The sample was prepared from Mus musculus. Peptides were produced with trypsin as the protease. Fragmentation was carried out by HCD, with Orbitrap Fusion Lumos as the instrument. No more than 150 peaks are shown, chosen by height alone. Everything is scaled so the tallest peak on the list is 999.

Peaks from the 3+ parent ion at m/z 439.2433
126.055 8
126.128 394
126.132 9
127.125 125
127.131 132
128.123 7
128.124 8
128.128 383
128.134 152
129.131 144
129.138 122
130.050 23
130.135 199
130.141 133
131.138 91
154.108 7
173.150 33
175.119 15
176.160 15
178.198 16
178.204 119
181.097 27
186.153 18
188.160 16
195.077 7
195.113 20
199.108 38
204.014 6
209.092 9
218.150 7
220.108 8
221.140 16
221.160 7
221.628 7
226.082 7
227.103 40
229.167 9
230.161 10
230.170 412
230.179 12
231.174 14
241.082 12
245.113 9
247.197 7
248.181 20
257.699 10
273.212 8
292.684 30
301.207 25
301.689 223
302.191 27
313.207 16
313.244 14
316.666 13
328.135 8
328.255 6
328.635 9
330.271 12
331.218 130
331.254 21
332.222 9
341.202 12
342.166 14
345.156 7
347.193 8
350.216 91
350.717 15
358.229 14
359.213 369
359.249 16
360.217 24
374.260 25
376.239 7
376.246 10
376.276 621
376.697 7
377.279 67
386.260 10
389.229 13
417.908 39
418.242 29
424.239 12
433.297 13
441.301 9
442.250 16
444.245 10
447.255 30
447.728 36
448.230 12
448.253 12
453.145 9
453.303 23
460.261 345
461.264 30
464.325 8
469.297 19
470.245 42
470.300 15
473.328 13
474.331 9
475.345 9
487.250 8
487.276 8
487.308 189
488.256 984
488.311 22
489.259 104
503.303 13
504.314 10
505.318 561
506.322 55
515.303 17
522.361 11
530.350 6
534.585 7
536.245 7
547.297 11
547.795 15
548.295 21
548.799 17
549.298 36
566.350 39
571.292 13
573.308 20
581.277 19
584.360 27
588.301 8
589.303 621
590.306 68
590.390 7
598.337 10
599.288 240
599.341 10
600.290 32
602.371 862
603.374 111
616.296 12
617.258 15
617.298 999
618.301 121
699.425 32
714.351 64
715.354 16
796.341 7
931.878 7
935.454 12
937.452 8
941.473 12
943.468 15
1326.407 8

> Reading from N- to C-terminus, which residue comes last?
That is lysine (K).

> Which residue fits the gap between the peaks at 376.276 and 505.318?
The difference is 129.042, which corresponds to glutamate (E), residue mass 129.043.

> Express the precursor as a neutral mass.
From (m/z − 1.00728) × 3 we get 1314.708 Da.

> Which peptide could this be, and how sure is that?
[+229.1629]-EEEPPEK[+229.1629]
Confidence: confident, 99%

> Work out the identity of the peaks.
y1 = 376.276, y2 = 505.318, y3 = 602.371, y3^2 = 301.689, y4 = 699.425, y4^2 = 350.216, b1 = 359.213, b2 = 488.256, b3 = 617.298, b4 = 714.351, y1-NH3 = 359.249, y2-H2O = 487.308, y3-H2O = 584.360, y3-H2O^2 = 292.684, b2-H2O = 470.245, b3-H2O = 599.288, a1 = 331.218, a2 = 460.261, a3 = 589.303, int. PP = 195.113, int. EP-CO = 199.108, int. EP-H2O = 209.092, int. EP = 227.103, whole tag = 230.170, tag reporter = 126.128, tag reporter = 126.132, tag reporter = 127.125, tag reporter = 127.131, tag reporter = 128.123, tag reporter = 128.124, tag reporter = 128.128, tag reporter = 128.134, tag reporter = 129.131, tag reporter = 129.138, tag reporter = 130.135, tag reporter = 130.141, tag reporter = 131.138, whole tag iso1 = 231.174, y3^2 iso1 = 302.191, a1 iso1 = 332.222, y4^2 iso1 = 350.717, b1 iso1 = 360.217, y1 iso1 = 377.279, a2 iso1 = 461.264, y2-H2O iso1 = 488.311, b2 iso1 = 489.259, y2 iso1 = 506.322, a3 iso1 = 590.306, b3-H2O iso1 = 600.290, y3 iso1 = 603.374, b3 iso1 = 618.301, b4 iso1 = 715.354